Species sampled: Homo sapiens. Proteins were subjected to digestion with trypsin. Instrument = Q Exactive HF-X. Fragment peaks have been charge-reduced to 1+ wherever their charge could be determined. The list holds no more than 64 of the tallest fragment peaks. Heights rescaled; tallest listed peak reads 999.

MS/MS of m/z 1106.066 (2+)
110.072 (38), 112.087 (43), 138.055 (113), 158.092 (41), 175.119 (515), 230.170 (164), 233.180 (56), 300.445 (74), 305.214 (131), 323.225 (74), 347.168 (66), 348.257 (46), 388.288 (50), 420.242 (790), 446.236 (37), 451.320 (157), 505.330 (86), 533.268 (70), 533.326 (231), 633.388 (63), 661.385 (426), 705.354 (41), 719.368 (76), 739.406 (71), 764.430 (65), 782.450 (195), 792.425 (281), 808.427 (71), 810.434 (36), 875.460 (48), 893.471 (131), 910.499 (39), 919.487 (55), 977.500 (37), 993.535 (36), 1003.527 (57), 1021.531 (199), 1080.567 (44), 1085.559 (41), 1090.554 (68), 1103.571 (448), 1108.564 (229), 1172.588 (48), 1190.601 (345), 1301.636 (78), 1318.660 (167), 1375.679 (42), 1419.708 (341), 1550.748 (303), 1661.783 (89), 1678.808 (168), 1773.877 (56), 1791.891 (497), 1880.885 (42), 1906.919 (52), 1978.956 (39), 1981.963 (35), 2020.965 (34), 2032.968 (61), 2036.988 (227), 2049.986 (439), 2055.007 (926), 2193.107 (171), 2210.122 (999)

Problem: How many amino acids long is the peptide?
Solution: 18 residues.

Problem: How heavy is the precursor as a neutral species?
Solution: Using (m/z − 1.00728) × 2, the mass is 2210.117 Da.

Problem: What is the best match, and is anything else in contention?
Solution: [+304.2071]-DIQMTQTPSSLSASLGDR, 98%

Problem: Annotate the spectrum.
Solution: 175.12 = y1 | 347.17 = y3 | 705.35 = y7 | 1190.60 = y12 | 1318.66 = y13 | 1419.71 = y14 | 1550.75 = y15 | 1678.81 = y16 | 1791.89 = y17 | 420.24 = b1 | 533.33 = b2 | 661.39 = b3 | 792.43 = b4 | 893.47 = b5 | 1021.53 = b6 | 158.09 = y1-NH3 | 1172.59 = y12-H2O | 1301.64 = y13-NH3 | 1661.78 = y16-NH3 | 1773.88 = y17-H2O | 875.46 = b5-H2O | 1003.53 = b6-H2O | 1375.68 = b10-H2O | 505.33 = a2 | 633.39 = a3 | 764.43 = a4 | 993.54 = a6 | 112.09 = imm R-NH3 | 305.21 = tag ion